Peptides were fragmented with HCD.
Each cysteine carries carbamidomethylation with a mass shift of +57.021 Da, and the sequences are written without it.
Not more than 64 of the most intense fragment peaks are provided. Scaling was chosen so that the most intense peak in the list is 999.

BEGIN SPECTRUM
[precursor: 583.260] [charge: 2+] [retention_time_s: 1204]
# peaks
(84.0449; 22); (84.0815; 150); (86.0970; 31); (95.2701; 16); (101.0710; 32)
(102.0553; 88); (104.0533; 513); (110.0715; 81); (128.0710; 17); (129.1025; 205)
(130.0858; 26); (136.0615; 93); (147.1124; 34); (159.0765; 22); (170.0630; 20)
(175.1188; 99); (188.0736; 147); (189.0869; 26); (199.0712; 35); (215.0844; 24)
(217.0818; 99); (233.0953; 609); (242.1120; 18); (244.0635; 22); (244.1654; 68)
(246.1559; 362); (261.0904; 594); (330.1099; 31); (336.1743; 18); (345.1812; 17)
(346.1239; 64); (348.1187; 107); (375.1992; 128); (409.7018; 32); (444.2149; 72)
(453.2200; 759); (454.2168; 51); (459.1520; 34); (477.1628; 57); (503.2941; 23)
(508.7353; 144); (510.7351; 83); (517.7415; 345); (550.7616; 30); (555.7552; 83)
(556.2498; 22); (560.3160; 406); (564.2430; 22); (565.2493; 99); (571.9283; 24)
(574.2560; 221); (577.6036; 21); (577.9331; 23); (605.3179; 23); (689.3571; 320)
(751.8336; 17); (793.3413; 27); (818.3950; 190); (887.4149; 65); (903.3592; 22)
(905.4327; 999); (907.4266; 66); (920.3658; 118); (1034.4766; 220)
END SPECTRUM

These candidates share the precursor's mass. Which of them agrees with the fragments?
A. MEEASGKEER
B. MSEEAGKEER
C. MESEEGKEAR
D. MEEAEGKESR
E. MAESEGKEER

Chosen: C (MESEEGKEAR). Ion types: b and y; matched: 6 for A, 9 for B, 17 for C, 6 for D and 3 for E.

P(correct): 99%
Fragment annotation: y1 = 175.1188; y2 = 246.1559; y3 = 375.1992; y4 = 503.2941; y5 = 560.3160; y6 = 689.3571; y6++ = 345.1812; y7 = 818.3950; y7++ = 409.7018; y8 = 905.4327; y8++ = 453.2200; y9 = 1034.4766; y9++ = 517.7415; b2 = 261.0904; b3 = 348.1187; b4 = 477.1628; b8 = 920.3658; y6-H2O++ = 336.1743; y8-H2O = 887.4149; y8-H2O++ = 444.2149; y9-H2O++ = 508.7353; b3-H2O = 330.1099; b4-H2O = 459.1520; a2 = 233.0953; p-H2O++ = 574.2560; internal-ES-CO = 189.0869; internal-ES-H2O = 199.0712; internal-ES = 217.0818; internal-ESE = 346.1239; Imm-E-H2O = 84.0449; Imm-K-NH3 = 84.0815; Imm-E = 102.0553; Imm-M = 104.0533